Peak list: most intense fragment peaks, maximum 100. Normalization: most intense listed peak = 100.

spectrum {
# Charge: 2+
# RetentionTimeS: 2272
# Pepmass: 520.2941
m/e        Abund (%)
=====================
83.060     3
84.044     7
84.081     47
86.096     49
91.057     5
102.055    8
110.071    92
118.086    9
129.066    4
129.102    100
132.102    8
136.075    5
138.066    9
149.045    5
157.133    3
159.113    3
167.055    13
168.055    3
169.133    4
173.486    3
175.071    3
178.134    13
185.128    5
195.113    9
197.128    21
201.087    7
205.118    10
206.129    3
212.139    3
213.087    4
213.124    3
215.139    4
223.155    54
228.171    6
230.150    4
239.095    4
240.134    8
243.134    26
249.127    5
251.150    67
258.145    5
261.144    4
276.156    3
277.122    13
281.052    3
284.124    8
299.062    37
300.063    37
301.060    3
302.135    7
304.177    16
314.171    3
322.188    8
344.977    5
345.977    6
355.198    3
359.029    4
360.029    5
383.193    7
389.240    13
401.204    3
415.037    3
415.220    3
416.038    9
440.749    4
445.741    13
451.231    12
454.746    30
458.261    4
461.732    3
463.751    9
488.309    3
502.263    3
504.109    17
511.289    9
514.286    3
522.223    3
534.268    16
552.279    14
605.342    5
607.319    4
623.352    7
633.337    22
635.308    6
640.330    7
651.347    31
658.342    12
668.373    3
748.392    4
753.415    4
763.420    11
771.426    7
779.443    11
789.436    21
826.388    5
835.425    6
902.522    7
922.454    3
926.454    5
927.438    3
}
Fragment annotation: 132.102: y1, 261.144: y2, 389.240: y3, 488.309: y4, 789.436: y7, 902.522: y8, 251.150: b2, 322.188: b3, 451.231: b4, 552.279: b5, 651.347: b6, 779.443: b7, 454.746: b8(2+), 243.134: y2-H2O, 771.426: y7-H2O, 304.177: b3-H2O, 534.268: b5-H2O, 633.337: b6-H2O, 445.741: b8-H2O(2+), 223.155: a2, 623.352: a6, 511.289: parent-H2O(2+), 157.133: int LA-CO, 185.128: int LA, 201.087: int AE, 228.171: int VK, 230.150: int KE-CO, 240.134: int KE-H2O, 258.145: int KE, 284.124: int AET-H2O, 302.135: int AET, 314.171: int LAE, 401.204: int AETV, 415.220: int LAET, 458.261: int ETVK, 84.044: imm(E-H2O), 84.081: imm(K-NH3), 86.096: imm(L/I), 102.055: imm(E), 110.071: imm(H)
Peptide: HLAETVKEI (high, 99%)
Explained intensity: 57%
Protein match: Zinc finger and BTB domain-containing protein 40 (ZBTB40, Q9NUA8)
Organism: Homo sapiens
Order taken from the database: none

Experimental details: Sample: Homo sapiens. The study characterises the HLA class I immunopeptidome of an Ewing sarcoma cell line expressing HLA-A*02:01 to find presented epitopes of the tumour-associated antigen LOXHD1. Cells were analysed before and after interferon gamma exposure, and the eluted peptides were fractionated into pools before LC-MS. Recorded for this sample: run type: fraction series; strain: SK-N-MC expressing HLA-A*02:01; material: cells; health: Ewing sarcoma; treatment: interferon gamma; dose: 100 IU/mL; time: 24 h; extract: HLA class I peptides (bb7.2 immunoprecipitation); fraction: 5. Data were acquired on peptides that had not been treated with a protease. Tandem mass spectra were obtained on Orbitrap Fusion by means of HCD fragmentation.